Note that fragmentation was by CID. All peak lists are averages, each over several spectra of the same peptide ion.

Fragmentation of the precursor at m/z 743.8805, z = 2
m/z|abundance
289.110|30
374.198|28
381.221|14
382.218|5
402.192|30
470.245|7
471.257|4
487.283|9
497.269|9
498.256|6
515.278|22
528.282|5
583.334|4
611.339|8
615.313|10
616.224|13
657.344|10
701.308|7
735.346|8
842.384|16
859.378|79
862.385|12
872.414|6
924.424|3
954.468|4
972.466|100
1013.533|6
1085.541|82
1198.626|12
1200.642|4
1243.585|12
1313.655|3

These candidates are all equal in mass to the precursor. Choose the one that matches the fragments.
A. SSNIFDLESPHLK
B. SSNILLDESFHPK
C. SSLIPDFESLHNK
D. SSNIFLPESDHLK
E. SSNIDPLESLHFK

B. Ion types: b and y; matched: 4 for A, 12 for B, 0 for C, 4 for D and 4 for E.

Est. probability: 99%
Peak assignments:
mz,ion
289.110,b3
374.198,a4
381.221,y3
382.218,y3 isotope
402.192,b4
487.283,a5
497.269,b5-H2O
498.256,b5-NH3
515.278,b5
528.282,y4
611.339,b6-NH3
615.313,y5
735.346,precursor-NH3++
859.378,y7
872.414,b8
954.468,y8-H2O
972.466,y8
1085.541,y9
1198.626,y10
1243.585,b11